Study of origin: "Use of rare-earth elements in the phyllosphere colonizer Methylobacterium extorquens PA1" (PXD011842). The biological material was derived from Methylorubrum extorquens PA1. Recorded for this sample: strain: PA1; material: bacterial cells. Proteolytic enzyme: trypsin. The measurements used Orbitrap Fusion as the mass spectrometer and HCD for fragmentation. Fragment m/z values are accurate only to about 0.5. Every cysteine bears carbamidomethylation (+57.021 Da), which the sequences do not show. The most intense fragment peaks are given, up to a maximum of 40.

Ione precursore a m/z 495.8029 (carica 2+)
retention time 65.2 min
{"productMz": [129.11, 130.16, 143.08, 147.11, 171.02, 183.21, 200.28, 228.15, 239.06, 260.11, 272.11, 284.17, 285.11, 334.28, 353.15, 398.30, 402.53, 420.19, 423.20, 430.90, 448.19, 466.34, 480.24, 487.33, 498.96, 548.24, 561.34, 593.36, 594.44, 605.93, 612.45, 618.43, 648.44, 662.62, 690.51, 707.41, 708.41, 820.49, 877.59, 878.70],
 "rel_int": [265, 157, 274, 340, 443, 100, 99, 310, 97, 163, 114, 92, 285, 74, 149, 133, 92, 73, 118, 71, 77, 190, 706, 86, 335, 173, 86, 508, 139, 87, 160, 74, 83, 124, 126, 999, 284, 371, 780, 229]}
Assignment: LGINIGYLK
Est. probability: 99%
Could also be: none close
Mods: none | Molecular formula: C47H79N11O12 | Intensity explained: 64% | Neutral mass: 989.591 Da
Identified fragments:
147.11 y1+
260.11 y2+
423.20 y3+
480.24 y4+
593.36 y5+
707.41 y6+
820.49 y7+
877.59 y8+
171.02 b2+
284.17 b3+
398.30 b4+
129.11 y1-H2O+
143.08 a2+
594.44 y5+ isotope
708.41 y6+ isotope
878.70 y8+ isotope